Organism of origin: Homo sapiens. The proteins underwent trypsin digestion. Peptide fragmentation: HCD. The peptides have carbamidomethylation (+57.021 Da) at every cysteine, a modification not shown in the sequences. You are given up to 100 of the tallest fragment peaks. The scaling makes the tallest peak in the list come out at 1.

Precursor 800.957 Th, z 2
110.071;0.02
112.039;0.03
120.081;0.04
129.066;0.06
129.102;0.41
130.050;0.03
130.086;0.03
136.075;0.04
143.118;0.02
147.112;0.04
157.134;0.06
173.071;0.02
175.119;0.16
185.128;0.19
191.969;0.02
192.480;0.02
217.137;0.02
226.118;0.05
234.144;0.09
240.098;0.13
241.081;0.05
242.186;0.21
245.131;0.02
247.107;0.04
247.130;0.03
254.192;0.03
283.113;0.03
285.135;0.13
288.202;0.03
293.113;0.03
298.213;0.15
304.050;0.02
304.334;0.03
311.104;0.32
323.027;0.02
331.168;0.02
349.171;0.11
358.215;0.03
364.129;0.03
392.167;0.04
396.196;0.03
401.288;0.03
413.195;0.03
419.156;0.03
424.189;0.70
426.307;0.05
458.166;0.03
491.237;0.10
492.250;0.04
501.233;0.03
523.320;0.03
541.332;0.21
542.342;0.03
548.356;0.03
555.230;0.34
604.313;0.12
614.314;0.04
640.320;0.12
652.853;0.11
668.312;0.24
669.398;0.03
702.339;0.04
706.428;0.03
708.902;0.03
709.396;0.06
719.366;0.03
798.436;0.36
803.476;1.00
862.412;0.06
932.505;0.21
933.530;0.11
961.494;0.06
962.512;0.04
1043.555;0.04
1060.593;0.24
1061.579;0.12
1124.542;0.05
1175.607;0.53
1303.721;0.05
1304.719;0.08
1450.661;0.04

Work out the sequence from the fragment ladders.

The precursor's neutral mass is 1599.899 Da, given m/z 800.957 and charge 2+.

y ladder (C-terminus first), start = water + proton (19.018):
y1 175.119: +156.101 = R
y2 288.202: +113.083 = L/I
y3 401.288: +113.086 = L/I
y4 548.356: +147.068 = F
y6 706.428: +158.072 = a gap consistent with A + S, or G + T
y7 803.476: +97.048 = P
y9 1060.593: +257.117 = a gap consistent with A + W, or E + Q
y10 1175.607: +115.014 = D
Interval from the last y ion to the full peptide (MH+): 425.30 = a gap, not read here

b series read N-terminus first; origin at a proton (1.007):
b2 185.128: +184.121 = a gap consistent with A + L/I
b3 298.213: +113.085 = L/I
b4 426.307: +128.094 = K
b5 541.332: +115.025 = D
b6 669.398: +128.066 = Q
b7 798.436: +129.038 = perhaps E

Partial sequence: <184.121>LKDQ<129.038>P<158.072>FLLR. L stands for leucine or isoleucine, which have the same mass.

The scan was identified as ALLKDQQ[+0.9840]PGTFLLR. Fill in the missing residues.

AL accounts for the 184.121 gap (calc. 184.121).
Q[+0.9840] accounts for the 129.038 gap (calc. 129.043).
GT accounts for the 158.072 gap (calc. 158.069).
The whole peptide comes to 1599.898 Da, against 1599.899 measured.

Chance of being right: 0.99
Labelled peaks:
imm F 120.081
a(2) 157.134
y(1) 175.119
b(2) 185.128
LK internal 242.186
y(2) 288.202
b(3) 298.213
y(3) 401.288
b(4) 426.307
KDQQ[+0.9840] internal 501.233
b(5)-H2O 523.320
b(5) 541.332
y(4) 548.356
b(6) 669.398
y(6) 706.428
y(12)^2+ 708.902
b(7) 798.436
y(7) 803.476
y(9)-NH3 1043.555
y(9) 1060.593
y(10) 1175.607